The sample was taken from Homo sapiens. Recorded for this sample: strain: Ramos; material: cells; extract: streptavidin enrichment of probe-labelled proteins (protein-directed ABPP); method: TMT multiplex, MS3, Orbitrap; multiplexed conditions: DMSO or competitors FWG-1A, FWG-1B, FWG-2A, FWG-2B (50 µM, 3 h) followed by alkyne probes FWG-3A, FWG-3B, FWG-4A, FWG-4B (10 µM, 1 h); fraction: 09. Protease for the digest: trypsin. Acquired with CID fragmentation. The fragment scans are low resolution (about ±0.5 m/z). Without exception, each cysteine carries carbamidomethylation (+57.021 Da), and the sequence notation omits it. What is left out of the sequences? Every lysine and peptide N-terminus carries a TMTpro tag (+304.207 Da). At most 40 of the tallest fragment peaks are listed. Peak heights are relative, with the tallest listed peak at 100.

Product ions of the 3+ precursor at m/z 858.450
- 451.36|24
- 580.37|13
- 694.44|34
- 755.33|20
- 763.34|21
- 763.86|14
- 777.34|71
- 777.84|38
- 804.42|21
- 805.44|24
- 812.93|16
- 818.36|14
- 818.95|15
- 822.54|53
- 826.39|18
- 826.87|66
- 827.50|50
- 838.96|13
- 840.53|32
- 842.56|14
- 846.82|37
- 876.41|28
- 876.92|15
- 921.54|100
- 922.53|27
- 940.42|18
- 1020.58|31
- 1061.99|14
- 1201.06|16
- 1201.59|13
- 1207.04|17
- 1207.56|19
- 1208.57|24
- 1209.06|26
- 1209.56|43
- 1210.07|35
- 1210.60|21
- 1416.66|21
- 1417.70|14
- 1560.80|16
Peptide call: AAMFTAGSNFNHVVQNEK
Chance of being right: 99%
Backbone bonds with an ion: 9 of 17
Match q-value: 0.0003
Organism: Homo sapiens
Neutral mass: 2572.328 Da
Peak annotations: 451.36 (y1), 580.37 (y2), 694.44 (y3), 777.34 (b12++), 804.42 (y4-H2O), 805.44 (y4-NH3), 822.54 (y4), 826.39 (b5), 826.87 (b13++), 838.96 (y12++), 876.41 (b14++), 921.54 (y5), 922.53 (y5 iso1), 940.42 (b15++), 1020.58 (y6), 1061.99 (b17++), 1416.66 (b11), 1417.70 (b11 iso1)